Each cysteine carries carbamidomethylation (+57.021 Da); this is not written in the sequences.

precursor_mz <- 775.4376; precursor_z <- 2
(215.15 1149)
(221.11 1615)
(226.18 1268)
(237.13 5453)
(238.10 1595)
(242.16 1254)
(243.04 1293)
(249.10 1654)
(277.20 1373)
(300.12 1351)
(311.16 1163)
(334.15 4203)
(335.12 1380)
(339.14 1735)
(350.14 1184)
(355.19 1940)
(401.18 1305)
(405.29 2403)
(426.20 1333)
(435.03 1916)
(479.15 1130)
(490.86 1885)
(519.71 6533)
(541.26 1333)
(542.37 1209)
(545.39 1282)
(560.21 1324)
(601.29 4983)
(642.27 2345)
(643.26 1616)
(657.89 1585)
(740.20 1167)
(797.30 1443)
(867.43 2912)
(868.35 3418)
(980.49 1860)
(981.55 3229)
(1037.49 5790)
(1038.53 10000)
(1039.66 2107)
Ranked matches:
1) KIIADTPGAIGYLAF - secure, 99%
Chemical formula: C74H116N16O20 | Theoretical neutral mass: 1548.8552 Da | From protein: Phosphate-binding protein PstS (pstS, P46338) | Species: Bacillus subtilis | Neutral mass: 1548.861 Da | Specificity: one end was not made by the enzyme | Stretches of unproven order: K1-I2, P7-A9, A14-F15
Fragment annotation:
| m/z | ion |
|---|---|
| 237.13 | y2 |
| 242.16 | b2 |
| 350.14 | y3 |
| 355.19 | b3 |
| 426.20 | b4 |
| 490.86 | b10++ |
| 519.71 | b11++ |
| 541.26 | b5 |
| 601.29 | b12++ |
| 642.27 | b6 |
| 867.43 | b9 |
| 980.49 | b10 |
| 1037.49 | b11 |

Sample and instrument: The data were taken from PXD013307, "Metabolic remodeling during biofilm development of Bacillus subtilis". Origin (species): Bacillus subtilis subsp. subtilis NCIB 3610 = ATCC 6051 = DSM 10. The sample: strain: NCIB 3610; material: pellicle biofilm cells; time: 28 h. Enzyme used for proteolysis: trypsin. For these spectra the fragmentation method was HCD. Fragments were measured at unit resolution, so match them within 0.5 m/z.